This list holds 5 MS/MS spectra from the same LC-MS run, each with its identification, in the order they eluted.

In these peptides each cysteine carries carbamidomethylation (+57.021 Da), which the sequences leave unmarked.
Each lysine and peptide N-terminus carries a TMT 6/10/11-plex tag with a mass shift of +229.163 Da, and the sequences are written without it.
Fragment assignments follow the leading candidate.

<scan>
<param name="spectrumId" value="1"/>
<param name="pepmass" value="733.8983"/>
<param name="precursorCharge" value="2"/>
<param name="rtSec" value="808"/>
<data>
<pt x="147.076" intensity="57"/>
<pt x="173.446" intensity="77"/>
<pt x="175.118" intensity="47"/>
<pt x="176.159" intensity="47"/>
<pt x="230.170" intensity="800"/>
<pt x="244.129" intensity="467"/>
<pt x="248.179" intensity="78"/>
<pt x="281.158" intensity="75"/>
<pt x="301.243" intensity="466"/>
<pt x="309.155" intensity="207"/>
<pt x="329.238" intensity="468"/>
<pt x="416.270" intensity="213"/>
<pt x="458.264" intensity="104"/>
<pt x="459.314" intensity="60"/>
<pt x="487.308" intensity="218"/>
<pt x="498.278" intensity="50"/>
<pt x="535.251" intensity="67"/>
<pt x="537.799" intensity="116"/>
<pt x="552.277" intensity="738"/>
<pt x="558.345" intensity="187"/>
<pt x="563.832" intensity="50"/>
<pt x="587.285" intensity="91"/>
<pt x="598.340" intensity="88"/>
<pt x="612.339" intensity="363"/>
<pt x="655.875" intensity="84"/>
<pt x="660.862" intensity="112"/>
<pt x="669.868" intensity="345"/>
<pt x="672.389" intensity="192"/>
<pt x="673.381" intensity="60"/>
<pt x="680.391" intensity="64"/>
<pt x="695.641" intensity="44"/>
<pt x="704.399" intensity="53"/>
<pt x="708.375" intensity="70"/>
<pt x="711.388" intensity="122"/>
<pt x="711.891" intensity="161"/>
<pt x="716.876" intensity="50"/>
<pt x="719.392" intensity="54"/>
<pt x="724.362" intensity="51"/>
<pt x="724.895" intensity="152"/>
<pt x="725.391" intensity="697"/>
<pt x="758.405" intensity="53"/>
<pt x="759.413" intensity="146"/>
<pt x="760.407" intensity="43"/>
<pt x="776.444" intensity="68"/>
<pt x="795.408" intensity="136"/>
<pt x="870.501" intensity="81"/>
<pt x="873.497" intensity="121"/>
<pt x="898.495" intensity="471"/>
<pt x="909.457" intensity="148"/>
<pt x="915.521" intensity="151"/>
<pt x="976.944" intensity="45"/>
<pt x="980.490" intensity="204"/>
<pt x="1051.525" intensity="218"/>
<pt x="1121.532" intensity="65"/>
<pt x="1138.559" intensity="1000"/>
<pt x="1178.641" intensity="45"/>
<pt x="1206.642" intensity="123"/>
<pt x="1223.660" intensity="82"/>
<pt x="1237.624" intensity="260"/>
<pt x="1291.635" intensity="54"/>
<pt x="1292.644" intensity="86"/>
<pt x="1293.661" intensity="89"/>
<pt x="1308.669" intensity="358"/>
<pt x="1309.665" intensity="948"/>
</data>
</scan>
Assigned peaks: 147.08: y1, 244.13: y2, 552.28: y5, 708.38: y6, 795.41: y7, 909.46: y8, 980.49: y9, 1051.53: y10, 1138.56: y11, 329.24: b1, 416.27: b2, 487.31: b3, 558.35: b4, 672.39: b5, 759.41: b6, 915.52: b7, 458.26: b7²⁺, 1223.66: b10, 612.34: b10²⁺, 660.86: b11²⁺, 535.25: y5-NH3, 1121.53: y11-NH3, 898.50: b7-NH3, 498.28: b8-NH3²⁺, 1206.64: b10-NH3, 301.24: a1, 459.31: a3, 724.90: precursor-H2O²⁺, 725.39: precursor-NH3²⁺, 309.16: PPN internal, 230.17: cleaved tag
Call: VSAANSRPPNPQ
Probability correct: 0.99
Molecular formula: C59[13C]4H104N19[15N]O20 | Mass error: -1.4 ppm | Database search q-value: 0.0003

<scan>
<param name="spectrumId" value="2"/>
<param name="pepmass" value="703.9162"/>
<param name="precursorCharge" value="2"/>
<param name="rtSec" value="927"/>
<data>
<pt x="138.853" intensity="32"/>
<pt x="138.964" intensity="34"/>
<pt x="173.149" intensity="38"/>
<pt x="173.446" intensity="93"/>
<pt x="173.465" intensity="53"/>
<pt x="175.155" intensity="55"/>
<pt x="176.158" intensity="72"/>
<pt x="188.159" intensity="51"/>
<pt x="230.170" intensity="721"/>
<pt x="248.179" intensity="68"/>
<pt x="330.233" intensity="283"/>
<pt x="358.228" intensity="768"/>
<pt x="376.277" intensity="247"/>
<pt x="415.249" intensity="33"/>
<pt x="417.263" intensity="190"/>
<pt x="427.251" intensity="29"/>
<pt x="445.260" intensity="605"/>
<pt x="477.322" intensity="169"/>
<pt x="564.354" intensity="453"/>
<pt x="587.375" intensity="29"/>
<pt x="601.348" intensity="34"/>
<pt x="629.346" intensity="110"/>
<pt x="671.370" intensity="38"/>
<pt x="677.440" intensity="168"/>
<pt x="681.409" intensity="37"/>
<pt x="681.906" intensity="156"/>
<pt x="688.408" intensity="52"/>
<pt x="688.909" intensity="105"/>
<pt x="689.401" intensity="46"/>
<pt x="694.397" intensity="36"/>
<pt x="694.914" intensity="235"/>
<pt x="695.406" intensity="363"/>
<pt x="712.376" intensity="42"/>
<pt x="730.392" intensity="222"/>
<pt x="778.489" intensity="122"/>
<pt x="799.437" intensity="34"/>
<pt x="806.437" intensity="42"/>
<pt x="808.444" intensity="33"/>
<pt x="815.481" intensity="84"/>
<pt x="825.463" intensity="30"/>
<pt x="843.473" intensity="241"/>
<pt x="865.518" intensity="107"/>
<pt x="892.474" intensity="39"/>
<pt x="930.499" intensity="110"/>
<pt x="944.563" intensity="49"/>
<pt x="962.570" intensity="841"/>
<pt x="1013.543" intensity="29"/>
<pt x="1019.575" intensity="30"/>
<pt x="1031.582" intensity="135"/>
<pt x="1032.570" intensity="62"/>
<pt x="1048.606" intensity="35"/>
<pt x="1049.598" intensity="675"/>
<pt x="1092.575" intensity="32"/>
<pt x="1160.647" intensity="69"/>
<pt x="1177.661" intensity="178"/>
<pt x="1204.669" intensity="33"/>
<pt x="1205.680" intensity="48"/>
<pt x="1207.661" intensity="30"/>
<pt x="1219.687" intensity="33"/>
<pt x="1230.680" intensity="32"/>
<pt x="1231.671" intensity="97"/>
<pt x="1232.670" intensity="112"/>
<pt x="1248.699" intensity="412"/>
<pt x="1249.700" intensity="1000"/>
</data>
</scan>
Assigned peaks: 376.28: y1, 477.32: y2, 564.35: y3, 677.44: y4, 778.49: y5, 865.52: y6, 962.57: y7, 1049.60: y8, 358.23: b1, 445.26: b2, 629.35: b4, 730.39: b5, 843.47: b6, 930.50: b7, 944.56: y7-H2O, 1031.58: y8-H2O, 1032.57: y8-NH3, 427.25: b2-H2O, 712.38: b5-H2O, 825.46: b6-H2O, 1013.54: b8-H2O, 330.23: a1, 417.26: a2, 601.35: a4, 815.48: a6, 694.91: precursor-H2O²⁺, 695.41: precursor-NH3²⁺, 230.17: cleaved tag
Call: QSPSTISTK
Probability correct: 0.99
Molecular formula: C55[13C]8H109N13[15N]2O20 | Mass error: -0.3 ppm | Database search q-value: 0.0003 | Species: Arabidopsis thaliana

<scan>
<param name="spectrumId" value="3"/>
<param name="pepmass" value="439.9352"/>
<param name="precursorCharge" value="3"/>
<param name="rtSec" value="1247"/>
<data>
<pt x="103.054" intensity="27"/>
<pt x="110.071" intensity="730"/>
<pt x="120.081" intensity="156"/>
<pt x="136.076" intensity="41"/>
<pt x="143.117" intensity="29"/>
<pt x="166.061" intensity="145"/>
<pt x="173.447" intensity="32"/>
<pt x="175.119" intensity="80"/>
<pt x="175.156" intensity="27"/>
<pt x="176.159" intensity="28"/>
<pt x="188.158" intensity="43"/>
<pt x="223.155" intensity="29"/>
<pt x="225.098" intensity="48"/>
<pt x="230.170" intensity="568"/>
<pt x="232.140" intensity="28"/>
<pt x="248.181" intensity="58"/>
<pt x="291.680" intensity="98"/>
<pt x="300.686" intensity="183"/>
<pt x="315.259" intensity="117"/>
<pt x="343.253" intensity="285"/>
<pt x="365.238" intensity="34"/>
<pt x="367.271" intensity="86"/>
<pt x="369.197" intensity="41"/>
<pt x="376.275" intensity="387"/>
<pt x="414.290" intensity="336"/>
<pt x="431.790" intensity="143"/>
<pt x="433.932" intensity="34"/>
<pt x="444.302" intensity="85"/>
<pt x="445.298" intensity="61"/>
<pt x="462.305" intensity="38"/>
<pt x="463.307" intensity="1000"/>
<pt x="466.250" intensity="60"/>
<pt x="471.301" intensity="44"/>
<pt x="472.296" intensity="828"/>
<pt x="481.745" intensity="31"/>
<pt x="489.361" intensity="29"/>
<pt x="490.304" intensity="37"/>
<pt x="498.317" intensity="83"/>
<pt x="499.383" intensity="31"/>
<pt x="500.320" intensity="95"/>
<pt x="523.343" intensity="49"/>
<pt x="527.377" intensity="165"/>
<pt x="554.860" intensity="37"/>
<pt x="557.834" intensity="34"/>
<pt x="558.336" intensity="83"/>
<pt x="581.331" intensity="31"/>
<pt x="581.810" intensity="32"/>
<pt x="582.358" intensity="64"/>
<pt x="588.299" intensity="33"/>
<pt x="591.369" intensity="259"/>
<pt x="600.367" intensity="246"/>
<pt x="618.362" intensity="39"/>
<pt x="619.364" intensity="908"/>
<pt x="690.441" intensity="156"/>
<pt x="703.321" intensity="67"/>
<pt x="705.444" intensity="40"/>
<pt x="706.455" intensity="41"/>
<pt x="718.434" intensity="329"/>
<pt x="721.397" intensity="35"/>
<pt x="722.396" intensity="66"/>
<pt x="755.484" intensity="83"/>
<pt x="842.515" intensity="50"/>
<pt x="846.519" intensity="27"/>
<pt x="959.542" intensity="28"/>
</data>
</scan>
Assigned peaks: 376.28: y1, 463.31: y2, 600.37: y3, 300.69: y3²⁺, 343.25: b1, 472.30: b2, 619.36: b3, 718.43: b4, 445.30: y2-H2O, 223.16: y2-H2O²⁺, 582.36: y3-H2O, 291.68: y3-H2O²⁺, 315.26: a1, 444.30: a2, 591.37: a3, 690.44: a4, 433.93: precursor-H2O³⁺, 225.10: HS internal, 110.07: Imm-H, 120.08: Imm-F, 230.17: cleaved tag
Call: IEFVHSK
Probability correct: 0.99
Molecular formula: C56[13C]8H102N12[15N]2O15 | Mass error: -1.6 ppm | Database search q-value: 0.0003

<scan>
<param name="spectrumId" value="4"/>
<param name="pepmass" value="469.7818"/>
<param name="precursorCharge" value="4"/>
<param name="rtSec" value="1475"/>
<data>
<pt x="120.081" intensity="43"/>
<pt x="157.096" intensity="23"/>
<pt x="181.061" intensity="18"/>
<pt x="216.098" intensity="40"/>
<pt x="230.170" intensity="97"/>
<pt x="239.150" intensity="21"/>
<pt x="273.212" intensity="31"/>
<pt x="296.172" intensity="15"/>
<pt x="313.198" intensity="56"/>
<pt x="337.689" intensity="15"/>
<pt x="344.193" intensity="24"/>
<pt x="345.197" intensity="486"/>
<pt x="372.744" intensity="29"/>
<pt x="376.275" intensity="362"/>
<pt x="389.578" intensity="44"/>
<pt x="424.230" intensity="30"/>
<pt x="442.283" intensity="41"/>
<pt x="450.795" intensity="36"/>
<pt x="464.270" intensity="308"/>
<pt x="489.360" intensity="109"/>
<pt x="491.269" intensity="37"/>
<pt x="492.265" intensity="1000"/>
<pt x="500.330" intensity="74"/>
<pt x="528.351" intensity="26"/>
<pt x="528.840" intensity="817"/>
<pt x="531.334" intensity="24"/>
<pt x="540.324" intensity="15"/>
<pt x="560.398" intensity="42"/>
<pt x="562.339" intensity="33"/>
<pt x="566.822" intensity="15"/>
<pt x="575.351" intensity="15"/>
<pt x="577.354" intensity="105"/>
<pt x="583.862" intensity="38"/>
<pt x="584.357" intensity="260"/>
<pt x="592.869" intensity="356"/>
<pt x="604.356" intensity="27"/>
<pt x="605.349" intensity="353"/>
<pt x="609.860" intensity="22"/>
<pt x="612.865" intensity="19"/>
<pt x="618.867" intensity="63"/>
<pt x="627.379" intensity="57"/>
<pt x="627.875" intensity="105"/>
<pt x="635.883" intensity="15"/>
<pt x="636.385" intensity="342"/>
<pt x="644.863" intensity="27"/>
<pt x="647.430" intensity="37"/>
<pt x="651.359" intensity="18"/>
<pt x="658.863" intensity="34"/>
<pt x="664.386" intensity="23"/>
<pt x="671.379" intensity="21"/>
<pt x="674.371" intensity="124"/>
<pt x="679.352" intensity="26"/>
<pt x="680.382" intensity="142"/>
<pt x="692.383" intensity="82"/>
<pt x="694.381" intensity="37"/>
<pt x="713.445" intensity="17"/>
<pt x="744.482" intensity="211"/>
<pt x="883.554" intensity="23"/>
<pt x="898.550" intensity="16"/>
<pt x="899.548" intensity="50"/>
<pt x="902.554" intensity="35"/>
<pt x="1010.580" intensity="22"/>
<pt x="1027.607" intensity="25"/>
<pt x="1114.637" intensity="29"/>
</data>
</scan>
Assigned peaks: 376.28: y1, 489.36: y2, 560.40: y3, 647.43: y4, 744.48: y5, 372.74: y5²⁺, 450.80: y6²⁺, 500.33: y7²⁺, 528.84: y8²⁺, 592.87: y9²⁺, 636.39: y10²⁺, 345.20: b1, 492.27: b2, 605.35: b3, 692.38: b4, 566.82: b8²⁺, 658.86: b10²⁺, 694.38: b11²⁺, 883.55: y6-NH3, 442.28: y6-NH3²⁺, 583.86: y9-H2O²⁺, 584.36: y9-NH3²⁺, 627.38: y10-H2O²⁺, 627.88: y10-NH3²⁺, 674.37: b4-H2O, 464.27: a2, 577.35: a3, 664.39: a4, 157.10: GV internal, 216.10: SQ internal, 313.20: GVR internal, 120.08: Imm-F, 230.17: cleaved tag
Call: DFLSQGVRPSALK
Probability correct: 0.99
Molecular formula: C79[13C]8H144N20[15N]2O23 | Mass error: -0.2 ppm | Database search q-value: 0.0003

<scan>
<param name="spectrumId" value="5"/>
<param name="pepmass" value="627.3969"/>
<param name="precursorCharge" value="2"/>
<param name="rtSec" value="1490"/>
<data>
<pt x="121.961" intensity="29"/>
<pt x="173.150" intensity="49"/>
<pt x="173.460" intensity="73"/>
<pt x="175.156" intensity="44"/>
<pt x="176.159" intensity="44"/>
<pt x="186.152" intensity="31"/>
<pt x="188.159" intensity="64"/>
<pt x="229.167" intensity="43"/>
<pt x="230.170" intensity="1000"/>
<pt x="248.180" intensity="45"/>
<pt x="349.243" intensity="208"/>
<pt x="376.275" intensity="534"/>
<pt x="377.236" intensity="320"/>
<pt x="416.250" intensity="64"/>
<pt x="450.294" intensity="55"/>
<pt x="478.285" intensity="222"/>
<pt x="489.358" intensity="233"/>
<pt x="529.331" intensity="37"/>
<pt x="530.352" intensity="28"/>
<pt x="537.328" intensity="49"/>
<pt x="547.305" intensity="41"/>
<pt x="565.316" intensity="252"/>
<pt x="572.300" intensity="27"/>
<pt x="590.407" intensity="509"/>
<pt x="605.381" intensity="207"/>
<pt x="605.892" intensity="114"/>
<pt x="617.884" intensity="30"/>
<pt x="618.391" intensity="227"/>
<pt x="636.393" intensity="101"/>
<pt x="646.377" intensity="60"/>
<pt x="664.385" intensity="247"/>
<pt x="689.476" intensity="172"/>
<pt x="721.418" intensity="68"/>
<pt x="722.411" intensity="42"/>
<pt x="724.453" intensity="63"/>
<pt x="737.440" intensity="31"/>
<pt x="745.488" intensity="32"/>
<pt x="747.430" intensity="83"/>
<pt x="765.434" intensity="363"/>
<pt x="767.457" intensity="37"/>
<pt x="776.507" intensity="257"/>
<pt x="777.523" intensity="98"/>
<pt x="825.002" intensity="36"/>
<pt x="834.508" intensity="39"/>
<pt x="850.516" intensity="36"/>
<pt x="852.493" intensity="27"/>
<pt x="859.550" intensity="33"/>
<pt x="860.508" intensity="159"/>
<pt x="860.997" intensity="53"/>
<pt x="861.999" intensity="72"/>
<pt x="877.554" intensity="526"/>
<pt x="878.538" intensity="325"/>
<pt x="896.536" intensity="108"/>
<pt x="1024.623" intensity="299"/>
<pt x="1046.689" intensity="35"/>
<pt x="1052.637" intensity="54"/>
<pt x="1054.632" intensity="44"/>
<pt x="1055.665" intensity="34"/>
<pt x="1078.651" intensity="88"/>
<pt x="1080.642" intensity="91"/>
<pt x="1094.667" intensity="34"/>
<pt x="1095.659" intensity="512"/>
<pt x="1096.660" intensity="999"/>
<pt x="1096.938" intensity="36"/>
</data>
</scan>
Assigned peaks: 376.28: y1, 489.36: y2, 590.41: y3, 689.48: y4, 776.51: y5, 877.55: y6, 377.24: b1, 478.29: b2, 565.32: b3, 664.39: b4, 765.43: b5, 859.55: y6-H2O, 547.31: b3-H2O, 646.38: b4-H2O, 860.51: b6-H2O, 349.24: a1, 450.29: a2, 537.33: a3, 636.39: a4, 737.44: a5, 618.39: precursor-H2O²⁺, 230.17: cleaved tag
Call: FTSVTIK
Probability correct: 0.99
Molecular formula: C53[13C]8H102N10[15N]2O15 | Mass error: -0.3 ppm | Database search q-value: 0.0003

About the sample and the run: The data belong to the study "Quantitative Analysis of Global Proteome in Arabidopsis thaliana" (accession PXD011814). The sample originates from Arabidopsis thaliana. Recorded for this sample: material: seedling. Proteins were subjected to digestion with trypsin. Fragmentation by HCD; spectra measured on Q Exactive.